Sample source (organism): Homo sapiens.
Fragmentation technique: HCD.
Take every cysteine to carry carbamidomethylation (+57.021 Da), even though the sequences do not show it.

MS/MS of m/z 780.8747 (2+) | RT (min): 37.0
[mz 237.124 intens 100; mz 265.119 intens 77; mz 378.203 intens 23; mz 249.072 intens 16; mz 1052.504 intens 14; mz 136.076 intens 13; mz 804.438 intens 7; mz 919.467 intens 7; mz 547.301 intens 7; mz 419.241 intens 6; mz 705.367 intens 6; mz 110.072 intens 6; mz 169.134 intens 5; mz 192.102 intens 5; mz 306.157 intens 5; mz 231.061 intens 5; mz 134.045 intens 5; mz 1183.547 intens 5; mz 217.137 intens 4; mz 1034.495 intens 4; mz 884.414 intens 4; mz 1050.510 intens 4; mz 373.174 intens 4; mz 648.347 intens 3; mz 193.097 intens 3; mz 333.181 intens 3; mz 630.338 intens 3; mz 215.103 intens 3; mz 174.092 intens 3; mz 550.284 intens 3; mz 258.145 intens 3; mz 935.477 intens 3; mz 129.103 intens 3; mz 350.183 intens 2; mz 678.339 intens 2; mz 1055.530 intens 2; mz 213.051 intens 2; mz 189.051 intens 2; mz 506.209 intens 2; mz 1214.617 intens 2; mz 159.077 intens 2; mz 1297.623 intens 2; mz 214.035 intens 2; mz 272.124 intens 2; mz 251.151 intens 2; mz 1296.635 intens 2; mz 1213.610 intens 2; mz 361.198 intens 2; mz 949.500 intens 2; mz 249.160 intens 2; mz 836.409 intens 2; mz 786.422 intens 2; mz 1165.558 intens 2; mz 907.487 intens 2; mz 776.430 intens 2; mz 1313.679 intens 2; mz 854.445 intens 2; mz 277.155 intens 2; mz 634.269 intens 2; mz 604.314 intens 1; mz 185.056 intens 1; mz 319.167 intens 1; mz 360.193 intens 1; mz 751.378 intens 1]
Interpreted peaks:
| m/z | ion |
|---|---|
| 134.05 | y1 |
| 249.07 | y2 |
| 506.21 | y5 |
| 634.27 | y6 |
| 884.41 | y8 |
| 1052.50 | y10 |
| 1183.55 | y11 |
| 1296.64 | y12 |
| 265.12 | b2 |
| 378.20 | b3 |
| 1055.53 | b9 |
| 1213.61 | b11 |
| 231.06 | y2-H2O |
| 1034.50 | y10-H2O |
| 360.19 | b3-H2O |
| 237.12 | a2 |
| 159.08 | internal-TG |
| 215.10 | internal-VD |
| 249.16 | internal-YI-CO |
| 251.15 | internal-HL |
| 258.15 | internal-TGV |
| 272.12 | internal-GVD |
| 277.16 | internal-YI |
| 306.16 | internal-PAH |
| 373.17 | internal-TGVD |
| 419.24 | internal-PAHL |
| 547.30 | internal-PAHLQ |
| 648.35 | internal-PAHLQT |
| 110.07 | imm H |
| 136.08 | imm Y |
| 1214.62 | b11+i |
Leading candidate: TYIMPAHLQTGVDD
Probability correct: 0.99
Runners-up: -
Modified residues: none | Chemical formula: C68H105N17O23S | Calculated mass: 1559.7290 Da | Mass error: +3.7 ppm | Share of listed intensity explained: 78% | Bond coverage: 9 of 13 | From protein: Phenylethanolamine N-methyltransferase (PNMT, P11086) | Residues whose order the peaks leave open: T1-Y2, P5-A6, H7-L8, T10-G11